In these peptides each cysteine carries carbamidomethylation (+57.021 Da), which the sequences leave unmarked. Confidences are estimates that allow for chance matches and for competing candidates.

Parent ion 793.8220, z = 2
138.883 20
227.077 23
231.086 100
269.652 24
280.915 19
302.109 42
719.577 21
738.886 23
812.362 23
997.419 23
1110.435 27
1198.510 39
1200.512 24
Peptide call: EEAEMATEECM(ox)LK - 50%; alternatively EEAEM(ox)ATEECMLK - 10%; alternatively other - 40%
What each peak is for the leading candidate: 997.419 is y8

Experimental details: Species in the dataset: Chlamydomonas reinhardtii and Saccharomyces cerevisiae. Yeast grown in full glucose medium, glass-bead lysis, GFP-Trap pull-down, on-bead trypsin digest, C18 stage tips; 30 cm C18 column, 90 min gradient, Q Exactive HF, data-dependent top15 HCD. Digestion enzyme: trypsin. Instrument = Q Exactive HF. Processing: isotope clusters collapsed and converted to charge 1; other peaks left as measured.